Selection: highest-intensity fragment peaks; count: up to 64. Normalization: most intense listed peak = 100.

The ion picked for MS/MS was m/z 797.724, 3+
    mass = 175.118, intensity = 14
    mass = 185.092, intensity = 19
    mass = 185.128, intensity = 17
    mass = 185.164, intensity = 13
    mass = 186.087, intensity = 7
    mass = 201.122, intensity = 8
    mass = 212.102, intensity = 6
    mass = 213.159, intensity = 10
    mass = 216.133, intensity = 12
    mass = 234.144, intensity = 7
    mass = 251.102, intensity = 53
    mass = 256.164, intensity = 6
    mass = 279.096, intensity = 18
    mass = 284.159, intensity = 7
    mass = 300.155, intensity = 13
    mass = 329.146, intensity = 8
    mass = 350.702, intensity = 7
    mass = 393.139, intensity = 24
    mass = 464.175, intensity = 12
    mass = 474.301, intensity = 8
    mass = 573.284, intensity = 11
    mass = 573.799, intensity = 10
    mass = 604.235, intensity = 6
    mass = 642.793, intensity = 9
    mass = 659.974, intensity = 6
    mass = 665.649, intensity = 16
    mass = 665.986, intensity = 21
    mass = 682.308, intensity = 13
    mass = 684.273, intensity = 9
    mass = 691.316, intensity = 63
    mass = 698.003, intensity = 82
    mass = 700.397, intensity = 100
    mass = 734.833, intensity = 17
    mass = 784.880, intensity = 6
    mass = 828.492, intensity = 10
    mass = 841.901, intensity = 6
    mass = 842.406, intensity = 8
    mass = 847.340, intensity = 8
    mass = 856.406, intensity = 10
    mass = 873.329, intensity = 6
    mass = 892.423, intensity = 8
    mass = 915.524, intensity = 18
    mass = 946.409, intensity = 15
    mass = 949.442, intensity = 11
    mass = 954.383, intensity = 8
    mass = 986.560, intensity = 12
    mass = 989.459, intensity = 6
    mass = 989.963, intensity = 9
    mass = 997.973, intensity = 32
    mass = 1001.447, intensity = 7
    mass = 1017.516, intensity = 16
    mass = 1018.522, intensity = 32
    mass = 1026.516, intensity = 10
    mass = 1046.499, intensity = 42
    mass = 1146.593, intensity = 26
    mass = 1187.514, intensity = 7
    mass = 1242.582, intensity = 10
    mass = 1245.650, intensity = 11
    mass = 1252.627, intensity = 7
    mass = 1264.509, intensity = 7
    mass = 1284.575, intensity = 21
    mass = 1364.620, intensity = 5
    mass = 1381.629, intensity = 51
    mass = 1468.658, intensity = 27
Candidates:
  ALDPPNTNC(cam)YVC(cam)ASKPEVTVR 90%
Modified residues: carbamidomethylation on C9 and carbamidomethylation on C12; Molecular formula: C101H163N29O34S2; Calculated mass: 2390.1359 Da; Explained intensity: 43%; Backbone bonds with an ion: 15 of 20; Taxon: Mus musculus; Precursor neutral mass: 2390.150 Da
Ion assignments: 175.118: y1, 474.301: y4, 700.397: y6, 350.702: y6 2+, 828.492: y7, 915.524: y8, 986.560: y9, 1146.593: y10, 573.799: y10 2+, 1245.650: y11, 784.880: y13 2+, 841.901: y14 2+, 892.423: y15 2+, 949.442: y16 2+, 997.973: y17 2+, 1046.499: y18 2+, 698.003: y18 3+, 185.128: b2, 300.155: b3, 989.459: y17-NH3 2+, 684.273: internal PPNTNC(cam), 842.406: y14 2+ isotope, 989.963: y17-NH3 2+ isotope

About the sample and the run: Sample source (organism): Mus musculus. Sample conditions: material: whole brain; genotype: wild type (Grb2 fl/fl control). Proteolysis: trypsin. Spectra were recorded on Q Exactive Plus using HCD fragmentation.